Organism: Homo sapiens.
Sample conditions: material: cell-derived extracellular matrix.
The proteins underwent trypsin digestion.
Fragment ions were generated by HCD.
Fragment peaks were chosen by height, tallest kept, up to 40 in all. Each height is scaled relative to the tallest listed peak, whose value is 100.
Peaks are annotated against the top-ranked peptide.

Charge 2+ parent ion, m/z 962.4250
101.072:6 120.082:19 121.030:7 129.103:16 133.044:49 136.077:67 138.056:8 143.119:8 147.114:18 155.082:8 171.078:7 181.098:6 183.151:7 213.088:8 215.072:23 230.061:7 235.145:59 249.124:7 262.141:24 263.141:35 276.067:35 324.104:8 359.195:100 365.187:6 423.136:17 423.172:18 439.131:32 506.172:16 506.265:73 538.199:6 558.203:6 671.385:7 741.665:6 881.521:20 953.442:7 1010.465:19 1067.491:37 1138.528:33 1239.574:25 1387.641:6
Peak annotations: y1 = 147.114, y2 = 262.141, y3 = 359.195, y4 = 506.265, y8 = 953.442, y9 = 1010.465, y10 = 1067.491, y11 = 1138.528, y12 = 1239.574, b2 = 263.141, b3 = 423.172, b4 = 538.199, y1-H2O = 129.103, a2 = 235.145, int(PD) = 213.088, int(FT) = 249.124, int(C[Carbamidomethyl]N[Deamidated]) = 276.067, int(YC[Carbamidomethyl]) = 324.104, int(C[Carbamidomethyl]N[Deamidated]F) = 423.136, int(YC[Carbamidomethyl]N[Deamidated]) = 439.131, immonium F = 120.082, immonium C(cam) = 133.044, immonium Y = 136.077
Suggested sequence: VYC[Carbamidomethyl]N[Deamidated]FTAGGSTC[Carbamidomethyl]VFPDK [0.99]
Molecular formula: C84H122N20O28S2 | Monoisotopic mass: 1922.8179 Da | Matched intensity: 82% | Bonds covered: 12 of 16 | Protein: Collagen alpha-1(V) chain (COL5A1, P20908) | Residues: 1669-1685 | Organism: Homo sapiens | Stretches of unproven order: V1-Y2, S10-V13